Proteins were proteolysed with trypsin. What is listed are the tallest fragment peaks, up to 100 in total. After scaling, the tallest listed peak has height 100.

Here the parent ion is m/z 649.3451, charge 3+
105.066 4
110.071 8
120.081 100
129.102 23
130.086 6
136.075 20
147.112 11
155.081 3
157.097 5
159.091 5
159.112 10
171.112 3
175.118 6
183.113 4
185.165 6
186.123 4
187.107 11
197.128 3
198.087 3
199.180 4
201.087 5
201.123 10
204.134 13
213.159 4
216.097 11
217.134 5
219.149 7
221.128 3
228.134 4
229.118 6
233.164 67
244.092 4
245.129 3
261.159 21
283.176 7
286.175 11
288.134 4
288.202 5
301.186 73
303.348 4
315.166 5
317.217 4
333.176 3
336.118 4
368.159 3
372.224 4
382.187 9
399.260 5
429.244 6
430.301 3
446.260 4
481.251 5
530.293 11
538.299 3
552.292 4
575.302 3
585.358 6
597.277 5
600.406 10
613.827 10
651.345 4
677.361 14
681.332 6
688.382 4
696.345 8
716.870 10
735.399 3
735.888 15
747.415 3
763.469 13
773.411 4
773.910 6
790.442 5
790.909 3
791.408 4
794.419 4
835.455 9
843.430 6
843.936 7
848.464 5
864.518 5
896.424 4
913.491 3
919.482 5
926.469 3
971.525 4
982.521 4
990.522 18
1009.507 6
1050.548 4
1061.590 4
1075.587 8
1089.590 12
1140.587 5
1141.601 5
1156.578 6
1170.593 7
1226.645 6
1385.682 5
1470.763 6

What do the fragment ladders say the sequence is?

Precursor record: m/z 649.3451 | charge 3+ | neutral mass 1945.013 Da.

From the C-terminus, the y series, with water plus one proton (19.018) as its origin:
y1 147.112: +128.094 = K
y2 204.134: +57.022 = G
y3 301.186: +97.052 = P
y4 372.224: +71.038 = A
y5 429.244: +57.020 = G
y6 530.293: +101.049 = T
y7 677.361: +147.068 = F
y8 790.442: +113.081 = L/I
y9 919.482: +129.040 = E
y10 990.522: +71.040 = A
y11 1089.590: +99.068 = V
y12 1226.645: +137.055 = H
y14 1470.763: +244.118 = a gap (could be F + P, or L/I + M, in either order)
Gap between the last y ion and the whole peptide (MH+): 475.26 = residues left unassigned

The b ions, taken from the N-terminus, build up from a proton (1.007):
b2 261.159: +260.152 = a gap (could be F + L/I, in either order)
b? 1156.578: +895.419 = residues left unassigned

Given the precursor mass, the b ion at 261.159 and the y ion at 1470.763 break bonds that are 215.11 apart: a gap (could be N + T, or Q + S, in either order)

The steps fix {260.152}{215.11}{244.118}HVAELFTGAPGK, where a mass stands for residues that they leave open. L stands for leucine or isoleucine, which have the same mass.

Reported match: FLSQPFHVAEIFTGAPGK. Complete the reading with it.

FL accounts for the 260.152 gap (calc. 260.152).
SQ accounts for the 215.11 gap (calc. 215.091).
PF accounts for the 244.118 gap (calc. 244.121).
The peptide's calculated mass is 1945.010 Da.

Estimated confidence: firm
Explained peaks:
110.071 imm. H
120.081 imm. F
129.102 y1-H2O
130.086 y1-NH3
147.112 y1
155.081 internal PG
171.112 internal VA
183.113 internal LS-H2O
186.123 y2-H2O
187.107 y2-NH3
198.087 internal SQ-H2O
201.087 internal AE
201.123 internal LS
204.134 y2
216.097 internal SQ
217.134 internal PF-CO
233.164 a2
245.129 internal PF
261.159 b2
283.176 y3-H2O
301.186 y3
372.224 y4
382.187 internal PFH
429.244 y5
481.251 internal PFHV
530.293 y6
552.292 internal PFHVA
613.827 y12 2+
677.361 y7
681.332 internal PFHVAE
735.888 y14 2+
773.411 y8-NH3
790.442 y8
790.909 y15-H2O 2+
791.408 y15-NH3 2+
843.430 y16 2+
843.936 y16 2+ iso1
919.482 y9
990.522 y10
1089.590 y11
1156.578 b10
1226.645 y12
1470.763 y14